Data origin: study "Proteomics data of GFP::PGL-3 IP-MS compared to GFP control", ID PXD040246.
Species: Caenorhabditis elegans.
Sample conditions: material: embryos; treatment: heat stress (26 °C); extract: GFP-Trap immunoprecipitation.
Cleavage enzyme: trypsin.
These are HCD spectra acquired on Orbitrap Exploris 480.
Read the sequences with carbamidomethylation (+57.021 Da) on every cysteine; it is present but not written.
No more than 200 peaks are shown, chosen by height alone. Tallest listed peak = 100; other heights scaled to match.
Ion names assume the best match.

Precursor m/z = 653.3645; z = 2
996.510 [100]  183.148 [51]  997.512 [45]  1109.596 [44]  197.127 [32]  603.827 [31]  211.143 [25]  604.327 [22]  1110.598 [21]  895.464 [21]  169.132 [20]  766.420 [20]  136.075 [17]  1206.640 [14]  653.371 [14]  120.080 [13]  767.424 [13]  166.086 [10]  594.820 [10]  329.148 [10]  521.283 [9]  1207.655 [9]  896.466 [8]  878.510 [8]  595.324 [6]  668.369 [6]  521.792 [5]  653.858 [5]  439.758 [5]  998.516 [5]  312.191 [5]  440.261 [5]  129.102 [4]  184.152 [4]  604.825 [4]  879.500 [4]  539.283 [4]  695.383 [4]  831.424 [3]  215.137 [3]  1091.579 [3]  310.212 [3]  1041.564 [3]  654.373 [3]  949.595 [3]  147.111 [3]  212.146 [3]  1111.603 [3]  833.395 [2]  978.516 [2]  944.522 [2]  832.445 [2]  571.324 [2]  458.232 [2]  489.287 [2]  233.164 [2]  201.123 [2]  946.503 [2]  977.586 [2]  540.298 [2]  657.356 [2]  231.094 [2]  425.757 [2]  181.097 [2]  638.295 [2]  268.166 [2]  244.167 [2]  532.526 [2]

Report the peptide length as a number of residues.
The peptide has 11 residues.

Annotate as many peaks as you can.
166.086 = y1, 329.148 = y2, 539.283 = y4, 695.383 = y5, 766.420 = y6, 895.464 = y7, 996.510 = y8, 1109.596 = y9, 1206.640 = y10, 603.827 = y10(2+), 197.127 = b2, 310.212 = b3, 540.298 = b5, 489.287 = b9(2+), 1091.579 = y9-H2O, 594.820 = y10-H2O(2+), 169.132 = a2, 183.148 = int PI-CO, 211.143 = int PI, 215.137 = int IT, 312.191 = int PIT, 458.232 = int TEAR, 668.369 = int PITEAR, 120.080 = immonium F, 136.075 = immonium Y, 184.152 = int PI-CO iso1, 212.146 = int PI iso1, 595.324 = y10-H2O(2+) iso1, 604.327 = y10(2+) iso1, 604.825 = y10(2+) iso2, 767.424 = y6 iso1, 896.466 = y7 iso1, 997.512 = y8 iso1, 998.516 = y8 iso2, 1110.598 = y9 iso1, 1111.603 = y9 iso2

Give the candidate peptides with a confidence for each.
VPITEARPIYF (prob. 99%)

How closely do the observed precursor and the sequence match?
Against the calculated m/z of 653.3637, the error is +1.2 ppm.